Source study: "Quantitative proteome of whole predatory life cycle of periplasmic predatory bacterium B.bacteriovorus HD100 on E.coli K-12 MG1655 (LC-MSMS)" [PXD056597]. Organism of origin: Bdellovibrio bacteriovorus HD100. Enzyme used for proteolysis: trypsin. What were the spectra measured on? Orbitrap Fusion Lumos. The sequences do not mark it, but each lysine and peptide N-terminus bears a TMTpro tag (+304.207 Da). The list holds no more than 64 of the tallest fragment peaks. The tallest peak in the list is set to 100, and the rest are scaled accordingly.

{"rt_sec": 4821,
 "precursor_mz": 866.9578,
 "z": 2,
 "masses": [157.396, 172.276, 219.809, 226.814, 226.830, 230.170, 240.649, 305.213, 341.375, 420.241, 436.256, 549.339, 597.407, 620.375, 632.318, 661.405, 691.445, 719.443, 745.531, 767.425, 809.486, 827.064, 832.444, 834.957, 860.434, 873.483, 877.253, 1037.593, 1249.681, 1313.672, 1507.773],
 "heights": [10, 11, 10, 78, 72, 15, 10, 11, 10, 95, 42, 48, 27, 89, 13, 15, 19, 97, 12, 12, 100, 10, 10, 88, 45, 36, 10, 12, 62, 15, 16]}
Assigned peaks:
305.21: cleaved tag
420.24: b1
597.41: y5-CH4SO
632.32: b3
661.41: y5
809.49: y7-CH4SO
834.96: precursor-CH4SO++
860.43: b5
873.48: y7
1037.59: y9-CH4SO
1249.68: y11-CH4SO
1313.67: y11
Proposed sequence: DPDLDPDLLM[Oxidation]LR 0.90
Explained intensity: 47% | Bond coverage: 4 of 11 | Protein's organism: Bdellovibrio bacteriovorus | Order taken from the database: P2-D3, L4-D5, P6-D7, L8-R12